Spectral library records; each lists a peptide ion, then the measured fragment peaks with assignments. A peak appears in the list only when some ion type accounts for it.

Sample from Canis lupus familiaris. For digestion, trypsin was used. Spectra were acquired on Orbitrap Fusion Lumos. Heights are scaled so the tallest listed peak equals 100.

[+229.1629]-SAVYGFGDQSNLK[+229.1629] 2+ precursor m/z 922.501
MZ:230.17 abundance:100 assignment:cleaved tag
MZ:289.21 abundance:10 assignment:a1
MZ:317.20 abundance:41 assignment:b1
MZ:360.24 abundance:24 assignment:a2
MZ:376.28 abundance:76 assignment:y1
MZ:388.24 abundance:83 assignment:b2
MZ:459.31 abundance:18 assignment:a3
MZ:487.31 abundance:85 assignment:b3
MZ:489.36 abundance:21 assignment:y2
MZ:603.40 abundance:12 assignment:y3
MZ:622.38 abundance:15 assignment:a4
MZ:650.37 abundance:31 assignment:b4
MZ:690.44 abundance:22 assignment:y4
MZ:707.39 abundance:38 assignment:b5
MZ:801.47 abundance:14 assignment:y5-NH3
MZ:818.49 abundance:33 assignment:y5
MZ:826.47 abundance:13 assignment:a6
MZ:854.46 abundance:24 assignment:b6
MZ:911.48 abundance:11 assignment:b7
MZ:933.53 abundance:8 assignment:y6
MZ:990.54 abundance:26 assignment:y7
MZ:1026.51 abundance:45 assignment:b8
MZ:1137.60 abundance:6 assignment:y8
MZ:1154.57 abundance:10 assignment:b9
MZ:1194.63 abundance:44 assignment:y9
MZ:1339.68 abundance:9 assignment:y10-H2O
MZ:1355.65 abundance:20 assignment:b11
MZ:1357.70 abundance:40 assignment:y10
MZ:1456.78 abundance:7 assignment:y11
MZ:1468.72 abundance:11 assignment:b12
MZ:1527.81 abundance:9 assignment:y12
Match confidence: confident

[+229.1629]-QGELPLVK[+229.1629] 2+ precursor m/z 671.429
MZ:230.17 abundance:100 assignment:cleaved tag
MZ:330.23 abundance:7 assignment:a1
MZ:358.23 abundance:13 assignment:b1
MZ:376.28 abundance:85 assignment:y1
MZ:475.35 abundance:13 assignment:y2
MZ:516.30 abundance:12 assignment:a3
MZ:544.29 abundance:48 assignment:b3
MZ:629.38 abundance:12 assignment:a4
MZ:657.38 abundance:43 assignment:b4
MZ:662.92 abundance:11 assignment:prec-NH3(2+)
MZ:685.48 abundance:54 assignment:y4
MZ:798.56 abundance:13 assignment:y5
MZ:839.52 abundance:8 assignment:a6
MZ:867.52 abundance:13 assignment:b6
MZ:938.59 abundance:7 assignment:a7
MZ:966.58 abundance:11 assignment:b7
MZ:984.63 abundance:13 assignment:y7
Match confidence: fairly confident